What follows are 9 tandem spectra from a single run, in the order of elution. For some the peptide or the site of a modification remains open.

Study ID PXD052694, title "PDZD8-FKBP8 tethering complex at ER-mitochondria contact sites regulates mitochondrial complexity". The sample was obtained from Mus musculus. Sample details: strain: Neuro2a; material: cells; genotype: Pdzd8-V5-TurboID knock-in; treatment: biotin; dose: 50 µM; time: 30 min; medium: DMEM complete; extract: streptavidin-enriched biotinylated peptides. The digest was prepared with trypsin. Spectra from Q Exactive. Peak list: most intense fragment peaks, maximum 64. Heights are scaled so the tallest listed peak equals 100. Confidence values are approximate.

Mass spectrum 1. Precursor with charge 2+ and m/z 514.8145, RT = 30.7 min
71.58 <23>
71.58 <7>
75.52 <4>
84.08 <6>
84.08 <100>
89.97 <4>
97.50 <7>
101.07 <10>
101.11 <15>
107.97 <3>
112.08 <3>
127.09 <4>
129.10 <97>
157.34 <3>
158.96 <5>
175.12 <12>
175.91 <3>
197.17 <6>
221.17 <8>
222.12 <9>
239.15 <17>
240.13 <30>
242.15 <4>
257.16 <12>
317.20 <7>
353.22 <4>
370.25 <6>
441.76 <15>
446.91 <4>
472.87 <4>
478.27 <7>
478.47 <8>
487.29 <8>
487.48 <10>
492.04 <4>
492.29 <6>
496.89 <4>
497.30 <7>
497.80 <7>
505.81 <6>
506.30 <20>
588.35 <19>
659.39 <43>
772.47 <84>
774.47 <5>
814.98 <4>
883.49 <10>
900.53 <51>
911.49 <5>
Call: KQLATK[+42.0106]AAR
Assignment confidence: 99%
Error: +0.6 ppm | Explained intensity: 63% | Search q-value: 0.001
Peak assignments: {"K-NH3 immonium": 84.08, "Q immonium": 101.07, "a1": 101.11, "y1": 175.12, "b2-H2O": 239.15, "b2-NH3": 240.13, "internal-QL": 242.15, "b2": 257.16, "y3": 317.20, "b3-NH3": 353.22, "b3": 370.25, "y8-H2O++": 441.76, "p-H2O++": 505.81, "p-NH3++": 506.30, "y5": 588.35, "y6": 659.39, "y7": 772.47, "y8-NH3": 883.49, "y8": 900.53}

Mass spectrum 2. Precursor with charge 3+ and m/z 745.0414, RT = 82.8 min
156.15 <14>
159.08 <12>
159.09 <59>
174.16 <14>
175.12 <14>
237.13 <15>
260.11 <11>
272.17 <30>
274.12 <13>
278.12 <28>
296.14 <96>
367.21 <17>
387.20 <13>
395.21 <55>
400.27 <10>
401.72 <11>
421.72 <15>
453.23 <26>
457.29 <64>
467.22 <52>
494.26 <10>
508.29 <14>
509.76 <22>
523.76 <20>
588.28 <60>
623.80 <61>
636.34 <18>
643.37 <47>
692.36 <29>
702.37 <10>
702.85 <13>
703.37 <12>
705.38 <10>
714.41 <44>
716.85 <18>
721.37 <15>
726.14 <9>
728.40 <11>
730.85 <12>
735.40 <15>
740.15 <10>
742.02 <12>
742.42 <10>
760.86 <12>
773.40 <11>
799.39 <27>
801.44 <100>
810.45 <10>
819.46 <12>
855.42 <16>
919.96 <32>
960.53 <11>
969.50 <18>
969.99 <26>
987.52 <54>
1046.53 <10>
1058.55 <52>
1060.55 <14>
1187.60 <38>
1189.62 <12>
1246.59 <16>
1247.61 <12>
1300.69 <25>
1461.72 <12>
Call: ASHVIQHC[+57.0215]LEAWSAWGKPR
Assignment confidence: 99%
Error: +0.6 ppm | Explained intensity: 79% | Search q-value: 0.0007
Peak assignments: {"b2": 159.08, "W immonium": 159.09, "y1": 175.12, "internal-HV": 237.13, "y2": 272.17, "internal-C[+57.0215]L": 274.12, "b3-H2O": 278.12, "b3": 296.14, "a4": 367.21, "b7++": 387.20, "b4": 395.21, "y3": 400.27, "y4": 457.29, "b8++": 467.22, "y8++": 494.26, "b5": 508.29, "b9++": 523.76, "b10++": 588.28, "b11++": 623.80, "b6": 636.34, "y5": 643.37, "y17+++": 692.36, "y6": 714.41, "b12++": 716.85, "y18+++": 721.37, "y12++": 730.85, "b7": 773.40, "y13++": 799.39, "y7": 801.44, "y15++": 919.96, "y16++": 969.50, "y16++ isotope": 969.99, "y8": 987.52, "b9": 1046.53, "y9": 1058.55, "y10": 1187.60, "b11": 1246.59, "y11": 1300.69}

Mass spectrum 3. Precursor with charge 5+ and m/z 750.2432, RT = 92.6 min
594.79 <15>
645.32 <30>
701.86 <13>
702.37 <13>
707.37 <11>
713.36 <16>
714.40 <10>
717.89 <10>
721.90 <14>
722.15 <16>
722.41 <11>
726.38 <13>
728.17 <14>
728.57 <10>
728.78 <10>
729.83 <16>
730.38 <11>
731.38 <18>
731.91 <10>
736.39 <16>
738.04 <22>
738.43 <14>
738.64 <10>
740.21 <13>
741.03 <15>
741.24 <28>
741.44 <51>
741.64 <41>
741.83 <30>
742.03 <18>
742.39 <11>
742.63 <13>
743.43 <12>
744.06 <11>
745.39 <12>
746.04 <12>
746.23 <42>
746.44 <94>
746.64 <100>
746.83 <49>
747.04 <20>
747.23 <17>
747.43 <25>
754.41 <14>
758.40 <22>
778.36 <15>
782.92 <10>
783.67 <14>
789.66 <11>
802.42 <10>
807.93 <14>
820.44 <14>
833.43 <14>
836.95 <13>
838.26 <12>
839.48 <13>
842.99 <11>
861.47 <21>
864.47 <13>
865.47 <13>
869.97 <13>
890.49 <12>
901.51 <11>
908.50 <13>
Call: no reliable match

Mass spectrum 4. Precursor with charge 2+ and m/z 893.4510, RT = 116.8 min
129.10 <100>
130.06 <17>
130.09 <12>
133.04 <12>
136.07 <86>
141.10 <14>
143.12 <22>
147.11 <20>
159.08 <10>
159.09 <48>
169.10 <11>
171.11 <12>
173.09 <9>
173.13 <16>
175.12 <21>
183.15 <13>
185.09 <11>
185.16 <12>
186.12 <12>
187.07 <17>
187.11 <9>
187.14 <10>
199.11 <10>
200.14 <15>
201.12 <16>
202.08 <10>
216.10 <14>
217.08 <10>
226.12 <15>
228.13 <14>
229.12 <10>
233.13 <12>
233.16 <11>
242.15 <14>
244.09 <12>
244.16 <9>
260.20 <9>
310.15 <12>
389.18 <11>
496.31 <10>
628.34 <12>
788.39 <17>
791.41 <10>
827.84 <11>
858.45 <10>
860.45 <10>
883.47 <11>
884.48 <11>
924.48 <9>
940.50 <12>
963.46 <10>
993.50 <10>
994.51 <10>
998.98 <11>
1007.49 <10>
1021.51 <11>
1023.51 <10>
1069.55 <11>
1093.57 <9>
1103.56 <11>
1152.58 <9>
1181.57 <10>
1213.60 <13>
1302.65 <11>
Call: no peptide assigned

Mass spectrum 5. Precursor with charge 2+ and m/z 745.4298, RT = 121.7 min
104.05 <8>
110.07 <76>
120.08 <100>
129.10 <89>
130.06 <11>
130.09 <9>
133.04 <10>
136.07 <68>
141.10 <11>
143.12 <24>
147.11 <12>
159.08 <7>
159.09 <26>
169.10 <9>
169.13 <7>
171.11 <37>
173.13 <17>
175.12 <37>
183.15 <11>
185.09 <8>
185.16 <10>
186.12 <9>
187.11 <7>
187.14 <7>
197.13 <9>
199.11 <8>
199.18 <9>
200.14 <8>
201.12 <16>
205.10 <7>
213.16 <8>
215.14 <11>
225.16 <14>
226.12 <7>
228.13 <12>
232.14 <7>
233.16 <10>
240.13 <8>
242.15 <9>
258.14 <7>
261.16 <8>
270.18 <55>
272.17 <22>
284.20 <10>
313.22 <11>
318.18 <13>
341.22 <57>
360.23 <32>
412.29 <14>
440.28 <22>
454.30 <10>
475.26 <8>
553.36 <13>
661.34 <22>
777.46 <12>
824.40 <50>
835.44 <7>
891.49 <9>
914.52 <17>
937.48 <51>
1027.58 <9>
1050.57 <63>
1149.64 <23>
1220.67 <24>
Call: GLVAVLLYWDGKR
Assignment confidence: 99%
Error: -0.2 ppm | Explained intensity: 51% | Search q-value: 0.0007
Peak assignments: {"Y immonium": 136.07, "a2": 143.12, "W immonium": 159.09, "b2": 171.11, "y1": 175.12, "internal-LV-CO": 185.16, "internal-GK": 186.12, "internal-LV": 213.16, "b3": 270.18, "internal-LVA": 284.20, "a4": 313.22, "b4": 341.22, "y3": 360.23, "a5": 412.29, "b5": 440.28, "y4": 475.26, "b6": 553.36, "y5": 661.34, "y6": 824.40, "y7": 937.48, "y8": 1050.57, "y9": 1149.64, "y10": 1220.67}

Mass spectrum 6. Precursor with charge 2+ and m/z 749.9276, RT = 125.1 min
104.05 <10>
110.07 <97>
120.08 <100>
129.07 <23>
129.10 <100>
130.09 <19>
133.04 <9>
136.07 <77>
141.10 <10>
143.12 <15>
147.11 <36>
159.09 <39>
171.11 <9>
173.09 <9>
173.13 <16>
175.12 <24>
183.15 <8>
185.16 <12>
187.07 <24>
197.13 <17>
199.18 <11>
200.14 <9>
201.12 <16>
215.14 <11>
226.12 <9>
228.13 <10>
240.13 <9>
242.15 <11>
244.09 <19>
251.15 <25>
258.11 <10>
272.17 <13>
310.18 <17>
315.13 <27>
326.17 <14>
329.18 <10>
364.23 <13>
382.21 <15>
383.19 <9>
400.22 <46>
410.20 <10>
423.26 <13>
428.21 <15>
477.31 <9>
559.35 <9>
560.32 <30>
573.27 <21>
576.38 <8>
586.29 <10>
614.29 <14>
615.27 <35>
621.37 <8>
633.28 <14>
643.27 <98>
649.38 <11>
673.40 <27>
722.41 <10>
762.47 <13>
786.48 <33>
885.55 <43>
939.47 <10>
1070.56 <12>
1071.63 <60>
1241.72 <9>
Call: AGEGLWVILHLYK
Assignment confidence: 99%
Error: +4.2 ppm | Explained intensity: 59% | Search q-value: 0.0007
Peak assignments: {"H immonium": 110.07, "b2": 129.07, "y1-H2O": 129.10, "y1-NH3": 130.09, "Y immonium": 136.07, "internal-GL-CO": 143.12, "y1": 147.11, "W immonium": 159.09, "internal-GL": 171.11, "internal-GE": 187.07, "internal-GEG": 244.09, "internal-LH": 251.15, "b3": 258.11, "y2": 310.18, "b4": 315.13, "internal-ILH": 364.23, "a5": 400.22, "b5-H2O": 410.20, "y3": 423.26, "b5": 428.21, "internal-ILHL": 477.31, "y4": 560.32, "a6": 586.29, "b6": 614.29, "y10++": 621.37, "y5": 673.40, "y6": 786.48, "y7": 885.55, "y8": 1071.63}

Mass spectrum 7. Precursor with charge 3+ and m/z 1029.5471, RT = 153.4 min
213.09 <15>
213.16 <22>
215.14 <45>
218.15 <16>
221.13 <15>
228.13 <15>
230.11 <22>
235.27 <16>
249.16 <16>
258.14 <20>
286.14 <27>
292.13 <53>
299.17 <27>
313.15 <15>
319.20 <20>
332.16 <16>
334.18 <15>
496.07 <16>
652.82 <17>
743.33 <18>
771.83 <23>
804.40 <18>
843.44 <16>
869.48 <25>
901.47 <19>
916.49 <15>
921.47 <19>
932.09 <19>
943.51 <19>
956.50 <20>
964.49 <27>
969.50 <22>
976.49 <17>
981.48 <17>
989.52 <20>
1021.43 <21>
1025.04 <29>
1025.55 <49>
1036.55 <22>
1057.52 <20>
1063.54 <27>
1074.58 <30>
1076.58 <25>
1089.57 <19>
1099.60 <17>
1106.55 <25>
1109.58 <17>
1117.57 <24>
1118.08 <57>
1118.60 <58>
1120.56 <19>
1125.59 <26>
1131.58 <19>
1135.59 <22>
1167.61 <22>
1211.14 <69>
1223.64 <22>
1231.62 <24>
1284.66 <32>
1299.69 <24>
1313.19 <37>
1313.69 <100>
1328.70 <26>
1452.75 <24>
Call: GLYQGFSVSVQGIIIYRAAYFGVYDTAK
Assignment confidence: 90%
Error: +9.1 ppm | Explained intensity: 35% | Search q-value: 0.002
Peak assignments: {"y2": 218.15, "internal-GFS": 292.13, "internal-QGI": 299.17, "y3": 319.20, "b3": 334.18, "y18++": 1025.04, "y18++ isotope": 1025.55, "y19++": 1074.58, "y20-NH3++": 1109.58, "y20++": 1118.08, "b21++": 1167.61, "y22++": 1211.14, "y23++": 1284.66, "y24++": 1313.19, "y24++ isotope": 1313.69}

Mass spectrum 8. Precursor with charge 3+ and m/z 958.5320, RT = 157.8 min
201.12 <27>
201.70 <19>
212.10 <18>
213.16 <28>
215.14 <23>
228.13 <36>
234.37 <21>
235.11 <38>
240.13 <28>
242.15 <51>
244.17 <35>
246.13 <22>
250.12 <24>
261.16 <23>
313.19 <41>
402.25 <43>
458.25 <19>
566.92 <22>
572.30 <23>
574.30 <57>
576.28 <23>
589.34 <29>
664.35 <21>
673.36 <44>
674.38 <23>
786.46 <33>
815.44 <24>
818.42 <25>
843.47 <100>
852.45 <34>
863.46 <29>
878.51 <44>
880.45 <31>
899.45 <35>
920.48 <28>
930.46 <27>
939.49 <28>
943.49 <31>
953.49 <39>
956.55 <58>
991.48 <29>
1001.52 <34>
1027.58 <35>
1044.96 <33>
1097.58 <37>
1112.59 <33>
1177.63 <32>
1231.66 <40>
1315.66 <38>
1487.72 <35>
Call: SFLQLGAGLSVGLSGLAAGFAIGIVGDAGVR
Assignment confidence: 90%
Error: -2.4 ppm | Explained intensity: 40% | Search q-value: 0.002
Peak assignments: {"internal-AGV": 228.13, "b2": 235.11, "internal-LGA": 242.15, "internal-GLAA": 313.19, "y4": 402.25, "b5-NH3": 572.30, "y6": 574.30, "b5": 589.34, "y7": 673.36, "y8": 786.46, "y9": 843.47, "y10": 956.55, "y11": 1027.58, "b12-H2O": 1112.59, "y13": 1231.66}

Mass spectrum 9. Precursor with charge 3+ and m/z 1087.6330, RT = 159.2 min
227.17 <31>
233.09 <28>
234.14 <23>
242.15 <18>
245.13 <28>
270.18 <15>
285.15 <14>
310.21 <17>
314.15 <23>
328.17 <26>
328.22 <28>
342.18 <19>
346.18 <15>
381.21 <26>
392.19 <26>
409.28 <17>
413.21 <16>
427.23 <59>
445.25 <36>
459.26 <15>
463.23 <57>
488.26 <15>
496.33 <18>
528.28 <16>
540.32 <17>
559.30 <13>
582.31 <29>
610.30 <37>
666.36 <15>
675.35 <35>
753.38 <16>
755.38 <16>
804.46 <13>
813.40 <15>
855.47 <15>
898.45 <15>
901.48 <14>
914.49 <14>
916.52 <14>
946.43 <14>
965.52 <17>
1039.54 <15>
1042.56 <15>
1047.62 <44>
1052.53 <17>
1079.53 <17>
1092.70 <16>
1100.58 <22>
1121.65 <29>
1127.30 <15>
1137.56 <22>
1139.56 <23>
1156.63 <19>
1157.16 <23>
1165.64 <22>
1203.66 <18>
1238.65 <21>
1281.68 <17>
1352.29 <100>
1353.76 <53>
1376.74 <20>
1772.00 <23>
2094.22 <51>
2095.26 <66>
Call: LVMTLPFFAFPLIIWTLRTVLIFFFSK
Assignment confidence: 90%
Error: +4.0 ppm | Explained intensity: 39% | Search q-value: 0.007
Peak assignments: {"y2": 234.14, "internal-MTL-H2O": 328.17, "internal-MTL": 346.18, "y3": 381.21, "internal-PFF": 392.19, "b4-H2O": 427.23, "b4": 445.25, "internal-TLPF": 459.26, "internal-PFFA": 463.23, "y4": 528.28, "b5-H2O": 540.32, "internal-PFFAF": 610.30, "y5": 675.35, "y17++": 1047.62, "y22++": 1352.29, "b15-H2O": 1772.00, "y17": 2094.22}